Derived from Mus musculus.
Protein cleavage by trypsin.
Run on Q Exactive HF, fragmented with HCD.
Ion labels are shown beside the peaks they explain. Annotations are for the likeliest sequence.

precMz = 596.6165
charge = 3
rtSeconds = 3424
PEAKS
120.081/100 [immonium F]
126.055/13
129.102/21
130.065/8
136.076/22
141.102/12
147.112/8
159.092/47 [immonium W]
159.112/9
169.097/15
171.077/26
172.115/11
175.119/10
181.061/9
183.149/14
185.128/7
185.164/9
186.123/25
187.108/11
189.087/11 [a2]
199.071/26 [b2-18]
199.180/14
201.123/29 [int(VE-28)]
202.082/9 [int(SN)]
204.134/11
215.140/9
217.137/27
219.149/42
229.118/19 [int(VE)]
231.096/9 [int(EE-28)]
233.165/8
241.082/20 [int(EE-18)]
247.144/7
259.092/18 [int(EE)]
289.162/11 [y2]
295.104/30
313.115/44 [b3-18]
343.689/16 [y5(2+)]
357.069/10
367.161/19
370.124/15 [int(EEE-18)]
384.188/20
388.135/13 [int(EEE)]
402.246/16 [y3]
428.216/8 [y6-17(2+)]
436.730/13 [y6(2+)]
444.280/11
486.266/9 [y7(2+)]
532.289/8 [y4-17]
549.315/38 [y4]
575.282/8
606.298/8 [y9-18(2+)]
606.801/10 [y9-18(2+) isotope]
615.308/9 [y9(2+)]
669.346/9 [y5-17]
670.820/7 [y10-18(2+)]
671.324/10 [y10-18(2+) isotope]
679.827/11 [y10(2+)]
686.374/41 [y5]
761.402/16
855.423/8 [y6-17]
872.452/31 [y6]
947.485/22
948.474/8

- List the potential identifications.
  ESNVEEEVWHFLRN
Probability: 99%

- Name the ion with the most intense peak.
  The m/z 120.081 peak is immonium F, meaning the immonium ion of phenylalanine.